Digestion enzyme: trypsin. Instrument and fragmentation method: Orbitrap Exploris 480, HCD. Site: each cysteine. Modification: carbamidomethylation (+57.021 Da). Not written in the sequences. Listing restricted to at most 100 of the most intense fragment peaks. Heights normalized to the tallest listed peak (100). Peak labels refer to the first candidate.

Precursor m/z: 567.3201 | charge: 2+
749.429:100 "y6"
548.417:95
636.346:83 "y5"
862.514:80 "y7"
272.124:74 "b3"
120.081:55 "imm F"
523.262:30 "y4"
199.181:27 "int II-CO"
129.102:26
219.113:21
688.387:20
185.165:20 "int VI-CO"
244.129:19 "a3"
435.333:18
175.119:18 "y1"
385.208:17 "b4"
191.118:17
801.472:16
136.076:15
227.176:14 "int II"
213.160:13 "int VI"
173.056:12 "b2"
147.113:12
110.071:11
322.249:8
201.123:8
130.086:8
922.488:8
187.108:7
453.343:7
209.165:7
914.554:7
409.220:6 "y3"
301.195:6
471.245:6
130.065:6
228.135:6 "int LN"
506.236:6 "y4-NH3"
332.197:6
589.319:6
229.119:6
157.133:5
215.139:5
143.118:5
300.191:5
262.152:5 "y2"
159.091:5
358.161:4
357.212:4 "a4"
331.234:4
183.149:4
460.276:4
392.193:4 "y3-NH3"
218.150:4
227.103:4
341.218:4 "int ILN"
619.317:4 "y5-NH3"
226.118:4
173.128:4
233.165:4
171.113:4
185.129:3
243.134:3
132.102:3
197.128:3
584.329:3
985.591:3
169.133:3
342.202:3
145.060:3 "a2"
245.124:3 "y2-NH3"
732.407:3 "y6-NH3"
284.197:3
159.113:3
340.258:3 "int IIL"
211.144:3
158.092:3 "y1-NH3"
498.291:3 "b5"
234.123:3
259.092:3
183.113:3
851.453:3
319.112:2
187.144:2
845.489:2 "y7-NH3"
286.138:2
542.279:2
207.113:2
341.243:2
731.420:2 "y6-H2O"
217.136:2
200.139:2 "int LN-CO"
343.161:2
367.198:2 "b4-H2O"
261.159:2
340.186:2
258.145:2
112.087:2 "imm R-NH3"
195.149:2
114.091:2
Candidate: DGVIILNFSR
Chance of being right: 0.99
Chemical formula: C51H84N14O15 | Precursor mass error: +1.4 ppm | Share of listed intensity explained: 57% | Cleavages seen: 8 of 9 | Order not fixed by the main ion series: D1-G2